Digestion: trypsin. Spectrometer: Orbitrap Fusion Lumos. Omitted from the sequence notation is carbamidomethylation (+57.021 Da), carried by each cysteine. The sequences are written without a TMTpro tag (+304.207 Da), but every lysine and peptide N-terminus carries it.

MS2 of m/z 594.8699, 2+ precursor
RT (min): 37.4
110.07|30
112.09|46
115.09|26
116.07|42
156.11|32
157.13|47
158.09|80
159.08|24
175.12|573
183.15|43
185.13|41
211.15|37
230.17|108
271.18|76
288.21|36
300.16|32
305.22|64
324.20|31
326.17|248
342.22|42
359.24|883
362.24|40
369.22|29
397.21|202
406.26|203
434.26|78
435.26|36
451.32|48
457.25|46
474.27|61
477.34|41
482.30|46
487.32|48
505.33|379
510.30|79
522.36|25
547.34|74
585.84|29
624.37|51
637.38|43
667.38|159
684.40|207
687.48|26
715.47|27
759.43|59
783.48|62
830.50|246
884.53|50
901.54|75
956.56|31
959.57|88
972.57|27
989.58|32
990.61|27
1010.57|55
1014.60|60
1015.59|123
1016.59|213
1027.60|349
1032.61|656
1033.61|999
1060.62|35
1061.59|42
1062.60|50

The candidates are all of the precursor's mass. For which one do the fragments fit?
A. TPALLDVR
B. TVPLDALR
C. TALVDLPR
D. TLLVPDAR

Option B, TVPLDALR.

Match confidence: firm, 99%
Peak labels: 175.12 [y1+] | 288.21 [y2+] | 359.24 [y3+] | 474.27 [y4+] | 684.40 [y6+] | 783.48 [y7+] | 406.26 [b1+] | 505.33 [b2+] | 715.47 [b4+] | 830.50 [b5+] | 901.54 [b6+] | 158.09 [y1-NH3+] | 271.18 [y2-NH3+] | 342.22 [y3-NH3+] | 457.25 [y4-NH3+] | 667.38 [y6-NH3+] | 487.32 [b2-H2O+] | 477.34 [a2+] | 687.48 [a4+] | 157.13 [int(AL-CO)] | 183.15 [int(PL-CO)] | 185.13 [int(AL)] | 211.15 [int(PL)] | 300.16 [int(LDA)] | 326.17 [int(PLD)] | 397.21 [int(PLDA)] | 510.30 [int(PLDAL)] | 112.09 [Imm-R-NH3] | 305.22 [cleaved tag]